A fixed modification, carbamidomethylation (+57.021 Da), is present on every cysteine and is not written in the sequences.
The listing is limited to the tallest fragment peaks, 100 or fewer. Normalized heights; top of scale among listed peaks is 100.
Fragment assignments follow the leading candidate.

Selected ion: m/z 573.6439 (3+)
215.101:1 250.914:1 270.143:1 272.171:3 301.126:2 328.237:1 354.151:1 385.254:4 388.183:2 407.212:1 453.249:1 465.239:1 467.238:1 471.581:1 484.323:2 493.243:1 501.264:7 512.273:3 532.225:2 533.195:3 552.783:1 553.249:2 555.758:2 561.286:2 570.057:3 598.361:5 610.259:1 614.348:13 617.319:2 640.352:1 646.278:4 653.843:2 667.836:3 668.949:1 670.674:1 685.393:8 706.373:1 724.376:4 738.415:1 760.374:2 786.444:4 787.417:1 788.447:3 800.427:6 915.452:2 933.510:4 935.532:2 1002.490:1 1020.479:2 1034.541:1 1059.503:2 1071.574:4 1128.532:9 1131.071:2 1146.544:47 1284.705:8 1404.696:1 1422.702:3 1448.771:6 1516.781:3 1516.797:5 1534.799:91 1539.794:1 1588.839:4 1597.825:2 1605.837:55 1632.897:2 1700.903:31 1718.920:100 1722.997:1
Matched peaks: 272.171 -> y2 +PR, 385.254 -> y3 +L, 484.323 -> y4 +V, 598.361 -> y5 +N, 685.393 -> y6 +S, 786.444 -> y7 +T, 933.510 -> y8 +F, 1284.705 -> y10 +K[hydroxyisobutyryl]H, 1534.799 -> y12 +SY, 512.273 -> y12^3+, 1605.837 -> y13 +A, 467.238 -> b7^2+, 1034.541 -> b8 +T, 561.286 -> b9^2+ +S, 667.836 -> b11^2+ +NV, 724.376 -> b12^2+ +L, 1516.797 -> y12-H2O, 1718.920 -> prec
Potential peptides: {"IASYK[hydroxyisobutyryl]HFTSNVLPR": "75%", "anything else": "25%"}
Neutral mass: 1717.910 Da

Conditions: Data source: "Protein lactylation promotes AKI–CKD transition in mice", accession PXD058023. Species sampled: Mus musculus. Proteins were proteolysed with trypsin. Spectrometer: timsTOF Pro. Multiply charged fragments may be listed at their singly charged m/z, since the data were charge-deconvoluted.